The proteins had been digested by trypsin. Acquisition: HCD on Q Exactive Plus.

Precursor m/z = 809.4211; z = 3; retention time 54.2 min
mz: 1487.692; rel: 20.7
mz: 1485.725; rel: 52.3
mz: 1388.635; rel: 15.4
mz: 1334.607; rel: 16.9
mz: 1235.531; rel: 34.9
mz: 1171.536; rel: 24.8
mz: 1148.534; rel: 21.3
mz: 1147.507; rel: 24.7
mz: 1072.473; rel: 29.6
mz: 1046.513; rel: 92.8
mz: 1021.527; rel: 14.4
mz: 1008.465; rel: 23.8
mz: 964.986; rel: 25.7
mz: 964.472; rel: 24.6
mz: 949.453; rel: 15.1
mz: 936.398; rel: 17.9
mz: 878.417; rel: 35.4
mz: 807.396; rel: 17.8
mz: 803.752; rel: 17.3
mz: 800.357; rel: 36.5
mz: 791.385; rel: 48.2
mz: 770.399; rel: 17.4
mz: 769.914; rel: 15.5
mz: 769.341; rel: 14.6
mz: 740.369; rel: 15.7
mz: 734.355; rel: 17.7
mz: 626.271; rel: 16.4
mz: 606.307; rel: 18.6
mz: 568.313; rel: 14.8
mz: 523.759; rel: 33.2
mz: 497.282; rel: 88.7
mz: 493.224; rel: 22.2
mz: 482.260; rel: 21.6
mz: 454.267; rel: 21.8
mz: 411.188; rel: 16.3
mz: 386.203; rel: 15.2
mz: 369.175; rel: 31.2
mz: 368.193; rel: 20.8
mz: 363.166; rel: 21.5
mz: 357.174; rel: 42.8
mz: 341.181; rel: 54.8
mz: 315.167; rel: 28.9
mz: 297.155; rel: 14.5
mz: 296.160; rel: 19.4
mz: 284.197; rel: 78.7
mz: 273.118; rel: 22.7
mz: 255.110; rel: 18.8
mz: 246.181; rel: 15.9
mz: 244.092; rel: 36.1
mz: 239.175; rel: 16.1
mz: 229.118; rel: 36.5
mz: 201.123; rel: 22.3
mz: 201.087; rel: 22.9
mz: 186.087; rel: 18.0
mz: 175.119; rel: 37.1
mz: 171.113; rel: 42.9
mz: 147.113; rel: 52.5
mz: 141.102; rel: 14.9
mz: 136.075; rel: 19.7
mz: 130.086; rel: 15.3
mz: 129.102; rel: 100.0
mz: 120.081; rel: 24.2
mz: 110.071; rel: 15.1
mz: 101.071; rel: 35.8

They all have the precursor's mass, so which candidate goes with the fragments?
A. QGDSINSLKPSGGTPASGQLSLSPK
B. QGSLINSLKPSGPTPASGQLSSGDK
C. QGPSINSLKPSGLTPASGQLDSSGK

Answer: B

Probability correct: 0.99
Identified fragments:
* 147.113 = y1
* 493.224 = y5
* 606.307 = y6
* 734.355 = y7
* 791.385 = y8
* 878.417 = y9
* 949.453 = y10
* 1046.513 = y11
* 523.759 = y11++
* 1485.725 = y16
* 807.396 = y17++
* 964.472 = y20++
* 186.087 = b2
* 273.118 = b3
* 386.203 = b4
* 129.102 = y1-H2O
* 130.086 = y1-NH3
* 255.110 = b3-H2O
* 368.193 = b4-H2O
* 369.175 = b4-NH3
* 482.260 = b5-NH3
* 101.071 = a1
* 803.752 = prec-NH3+++
* 296.160 = int(PTP)
* 297.155 = int(INS-H2O)
* 315.167 = int(INS)
* 357.174 = int(TPAS)
Probably mixed in: VALVYGQM[+15.9949]NEPPGAR/2 at m/z 809.40, with b2 171.113, y1 175.119, b3 284.197, y5 497.282, y7 740.369, y12 1334.607